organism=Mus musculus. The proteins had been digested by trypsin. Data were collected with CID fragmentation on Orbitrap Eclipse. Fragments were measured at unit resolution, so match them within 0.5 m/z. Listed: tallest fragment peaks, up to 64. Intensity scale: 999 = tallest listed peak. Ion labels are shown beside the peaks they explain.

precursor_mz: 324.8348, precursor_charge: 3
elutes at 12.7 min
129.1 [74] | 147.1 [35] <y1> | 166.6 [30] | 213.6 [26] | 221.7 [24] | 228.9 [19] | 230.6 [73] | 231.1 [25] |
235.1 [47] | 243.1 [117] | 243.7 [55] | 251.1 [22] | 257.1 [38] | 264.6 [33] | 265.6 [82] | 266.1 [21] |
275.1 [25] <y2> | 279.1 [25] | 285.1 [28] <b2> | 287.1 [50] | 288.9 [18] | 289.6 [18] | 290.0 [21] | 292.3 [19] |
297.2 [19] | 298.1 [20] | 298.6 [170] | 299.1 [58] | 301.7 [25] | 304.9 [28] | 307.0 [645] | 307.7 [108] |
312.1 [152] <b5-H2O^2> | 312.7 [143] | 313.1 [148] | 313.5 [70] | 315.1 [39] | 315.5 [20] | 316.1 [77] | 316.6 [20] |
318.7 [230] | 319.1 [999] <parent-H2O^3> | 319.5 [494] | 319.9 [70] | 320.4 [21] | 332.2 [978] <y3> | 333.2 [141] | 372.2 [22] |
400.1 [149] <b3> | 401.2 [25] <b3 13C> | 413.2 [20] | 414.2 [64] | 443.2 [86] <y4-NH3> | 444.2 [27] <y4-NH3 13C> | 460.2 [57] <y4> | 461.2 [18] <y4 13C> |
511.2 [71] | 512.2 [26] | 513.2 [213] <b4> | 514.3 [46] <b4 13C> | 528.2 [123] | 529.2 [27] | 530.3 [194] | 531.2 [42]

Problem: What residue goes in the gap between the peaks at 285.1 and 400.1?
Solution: That is a gap of 115.0, so it matches aspartate (D) (residue mass 115.0).

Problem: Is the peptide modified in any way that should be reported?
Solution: Negative.

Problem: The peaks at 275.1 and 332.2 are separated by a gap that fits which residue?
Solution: The spacing comes out at 57.1. That corresponds to glycine (G), residue mass 57.0.

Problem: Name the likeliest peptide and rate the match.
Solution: FHDLQGQK (confidence 99%)

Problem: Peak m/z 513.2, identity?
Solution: The ion at m/z 513.2 is b4, corresponding to the first 4 residues (FHDL), charge 1+.

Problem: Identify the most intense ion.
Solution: The peak at m/z 319.1 belongs to parent-H2O^3, i.e. the whole peptide after loss of water.

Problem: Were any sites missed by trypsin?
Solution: It has none.

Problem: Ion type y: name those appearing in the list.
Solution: y1, y2, y3 and y4.